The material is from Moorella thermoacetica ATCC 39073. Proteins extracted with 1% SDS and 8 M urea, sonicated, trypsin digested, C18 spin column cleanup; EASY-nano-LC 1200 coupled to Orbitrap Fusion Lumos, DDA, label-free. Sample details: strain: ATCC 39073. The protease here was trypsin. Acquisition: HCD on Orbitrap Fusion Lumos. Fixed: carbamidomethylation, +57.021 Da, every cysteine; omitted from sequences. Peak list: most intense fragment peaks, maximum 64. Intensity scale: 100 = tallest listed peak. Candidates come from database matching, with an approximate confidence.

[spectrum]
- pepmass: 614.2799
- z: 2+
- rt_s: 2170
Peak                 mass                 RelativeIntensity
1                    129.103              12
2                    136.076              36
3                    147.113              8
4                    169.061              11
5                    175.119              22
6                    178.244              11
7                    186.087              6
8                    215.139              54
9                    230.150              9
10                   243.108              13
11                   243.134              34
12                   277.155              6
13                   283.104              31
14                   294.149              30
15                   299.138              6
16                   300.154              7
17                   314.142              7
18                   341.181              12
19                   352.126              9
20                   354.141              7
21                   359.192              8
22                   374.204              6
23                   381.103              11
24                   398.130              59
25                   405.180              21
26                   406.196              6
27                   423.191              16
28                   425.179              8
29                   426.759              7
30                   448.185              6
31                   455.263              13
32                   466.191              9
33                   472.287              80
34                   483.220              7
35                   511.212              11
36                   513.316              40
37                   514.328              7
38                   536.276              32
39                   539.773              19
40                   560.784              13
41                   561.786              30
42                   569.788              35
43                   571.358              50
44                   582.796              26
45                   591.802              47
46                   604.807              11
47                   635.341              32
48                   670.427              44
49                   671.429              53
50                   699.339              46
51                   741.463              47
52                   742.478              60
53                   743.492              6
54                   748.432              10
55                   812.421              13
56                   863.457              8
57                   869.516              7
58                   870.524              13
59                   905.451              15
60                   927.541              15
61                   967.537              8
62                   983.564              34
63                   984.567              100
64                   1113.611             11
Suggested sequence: EGNDLYLEM(+15.99)K (firm, 99%)
Chemical formula: C52H82N12O20S | Explained intensity: 27% | Measured neutral mass: 1226.545 Da
Interpreted peaks:
- 129.103: y1-18
- 136.076: immonium Y
- 147.113: y1
- 169.061: b2-18
- 230.150: y2-64
- 283.104: b3-18
- 294.149: y2
- 359.192: y3-64
- 398.130: b4-18
- 405.180: y3-18
- 406.196: int YLE
- 423.191: y3
- 511.212: b5-18
- 536.276: y4
- 635.341: y5-64
- 699.339: y5
- 812.421: y6
- 863.457: y7-64
Further peaks fit a co-eluting peptide: LEGGQAVVPTVR (2+, m/z 613.35): y1 175.119, b2 243.134, b3 300.154, y4 472.287, y5 571.358, y6 670.427, y7 741.463, y8 869.516, y10 983.564